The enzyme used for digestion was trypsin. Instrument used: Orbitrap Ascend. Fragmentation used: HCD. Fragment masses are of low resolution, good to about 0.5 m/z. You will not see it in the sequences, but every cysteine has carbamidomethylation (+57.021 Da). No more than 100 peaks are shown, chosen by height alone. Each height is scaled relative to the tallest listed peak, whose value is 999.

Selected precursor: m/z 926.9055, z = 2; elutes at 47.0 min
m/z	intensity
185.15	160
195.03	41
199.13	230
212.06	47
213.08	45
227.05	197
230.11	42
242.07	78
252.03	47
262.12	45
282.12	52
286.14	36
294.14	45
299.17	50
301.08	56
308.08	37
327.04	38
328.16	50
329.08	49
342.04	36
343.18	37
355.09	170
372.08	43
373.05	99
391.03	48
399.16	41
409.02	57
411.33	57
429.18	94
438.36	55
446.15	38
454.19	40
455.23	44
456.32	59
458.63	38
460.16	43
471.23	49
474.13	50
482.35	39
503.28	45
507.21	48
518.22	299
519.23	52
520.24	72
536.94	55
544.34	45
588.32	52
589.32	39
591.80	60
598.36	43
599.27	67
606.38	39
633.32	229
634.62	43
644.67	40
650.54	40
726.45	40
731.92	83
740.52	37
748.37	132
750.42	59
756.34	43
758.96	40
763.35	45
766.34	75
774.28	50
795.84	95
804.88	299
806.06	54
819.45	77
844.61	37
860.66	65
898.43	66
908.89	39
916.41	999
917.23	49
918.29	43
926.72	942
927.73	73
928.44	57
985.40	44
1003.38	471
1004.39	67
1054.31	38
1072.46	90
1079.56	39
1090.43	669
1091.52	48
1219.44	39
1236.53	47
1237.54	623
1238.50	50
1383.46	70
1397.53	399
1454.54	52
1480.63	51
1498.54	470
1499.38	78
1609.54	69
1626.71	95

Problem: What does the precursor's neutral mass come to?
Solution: Applying (m/z − 1.00728) × 2 yields 1851.796 Da.

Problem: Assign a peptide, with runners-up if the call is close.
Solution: LLQTCFSSPADDSMDR[Label:13C(6)15N(4)]
Est. probability: 99%

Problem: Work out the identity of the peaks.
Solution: 185.15: y1, 518.22: y4, 633.32: y5, 748.37: y6, 819.45: y7, 916.41: y8, 1003.38: y9, 1090.43: y10, 1237.54: y11, 1397.53: y12, 1498.54: y13, 1626.71: y14, 227.05: b2, 355.09: b3, 456.32: b4, 763.35: b6, 282.12: y2-H2O, 898.43: y8-H2O, 985.40: y9-H2O, 1072.46: y10-H2O, 1219.44: y11-H2O, 1480.63: y13-H2O, 804.88: y14-H2O++, 438.36: b4-H2O, 598.36: b5-H2O, 599.27: b5-NH3, 199.13: a2, 588.32: a5, 519.23: y4 M+1, 917.23: y8 M+1, 1004.39: y9 M+1, 1091.52: y10 M+1, 1238.50: y11 M+1, 1499.38: y13 M+1

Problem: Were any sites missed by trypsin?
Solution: None present.

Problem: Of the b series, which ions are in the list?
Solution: b2, b3, b4 and b6.